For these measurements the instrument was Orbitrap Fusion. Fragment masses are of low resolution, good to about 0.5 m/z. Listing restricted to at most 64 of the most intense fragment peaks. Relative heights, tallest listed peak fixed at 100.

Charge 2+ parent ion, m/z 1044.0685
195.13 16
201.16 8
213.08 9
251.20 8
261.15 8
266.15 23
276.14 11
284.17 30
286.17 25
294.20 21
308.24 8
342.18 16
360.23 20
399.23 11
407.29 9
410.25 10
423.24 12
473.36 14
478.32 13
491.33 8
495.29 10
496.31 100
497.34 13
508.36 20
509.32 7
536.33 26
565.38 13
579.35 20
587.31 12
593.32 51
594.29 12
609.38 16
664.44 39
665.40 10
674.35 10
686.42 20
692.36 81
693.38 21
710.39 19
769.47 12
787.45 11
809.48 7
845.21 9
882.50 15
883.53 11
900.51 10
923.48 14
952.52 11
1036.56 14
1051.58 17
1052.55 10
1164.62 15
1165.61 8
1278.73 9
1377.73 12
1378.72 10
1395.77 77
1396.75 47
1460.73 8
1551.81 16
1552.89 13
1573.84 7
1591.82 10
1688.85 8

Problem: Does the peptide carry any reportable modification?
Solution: Yes, the peptide carries a heavy SILAC label on K19.

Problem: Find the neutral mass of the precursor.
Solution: Multiplying (m/z − 1.00728) by 2 gives a neutral mass of 2086.122 Da.

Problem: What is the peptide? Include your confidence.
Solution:
1) GIDIHGVPYVINVTLPDEK[Label:13C(6)15N(2)] - confident, 99%

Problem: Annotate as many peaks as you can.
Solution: 496.31 [y4], 692.36 [b7], 1395.77 [y12], 593.32 [b6], 1396.75 [y12 13C], 664.44 [a7], 284.17 [y2], 536.33 [b5], 286.17 [b3], 266.15 [y2-H2O], 508.36 [a5], 710.39 [y6], 1051.58 [b10], 1551.81 [y14], 609.38 [y5], 1164.62 [b11], 923.48 [y8], 1036.56 [y9], 1552.89 [y14 13C], 497.34 [y4 13C], 565.38 [a6], 478.32 [y4-H2O], 1377.73 [b13], 594.29 [b6 13C], 399.23 [y3 or b4], 952.52 [b9], 1591.82 [b15], 1052.55 [b10 13C], 674.35 [b7-H2O], 1278.73 [b12], 845.21 [y15^2+ or b16^2+], 1460.73 [b14-H2O], 1688.85 [y15 or b16], 1165.61 [b11 13C], 809.48 [y7], 1573.84 [b15-H2O]

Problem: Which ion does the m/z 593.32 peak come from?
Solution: m/z 593.32 is due to b6, that is, the first 6 residues (GIDIHG), charge 1+.